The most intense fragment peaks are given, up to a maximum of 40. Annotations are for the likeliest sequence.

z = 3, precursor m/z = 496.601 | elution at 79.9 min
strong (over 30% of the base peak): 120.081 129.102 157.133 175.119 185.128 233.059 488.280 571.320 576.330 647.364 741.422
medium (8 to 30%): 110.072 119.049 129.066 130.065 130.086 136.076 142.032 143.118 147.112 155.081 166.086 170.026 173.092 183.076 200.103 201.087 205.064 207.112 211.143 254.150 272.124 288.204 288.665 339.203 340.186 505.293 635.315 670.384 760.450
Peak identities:
a2: 157.133
y1: 175.119
b2: 185.128
int AAG: 200.103
int AEA: 272.124
y4: 488.280
y5-CH4SO: 571.320
y5: 635.315
y6-CH4SO: 670.384
y7-CH4SO: 741.422
Assignment: IAEAAGAVAVM[+15.9949]ALER, probability 0.90
Modifications: oxidation on M11
Molecular formula: C63H110N18O21S
Calculated monoisotopic mass: 1486.7814 Da
Matched intensity: 38%
Cleavages seen: 4 of 14
Source protein: Pyridoxal 5'-phosphate synthase subunit PdxS (pdxS, A0A0B6AXH3)
Residues: 34-48
Organism: Priestia megaterium
Residues whose order the peaks leave open: I1-A2, E3-V10, A12-E14

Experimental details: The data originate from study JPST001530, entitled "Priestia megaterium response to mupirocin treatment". The sample comes from Priestia megaterium NBRC 15308 = ATCC 14581. Sample details: strain: NBRC 15308 (ATCC 14581). For digestion, trypsin was used. Acquisition was done on Q Exactive.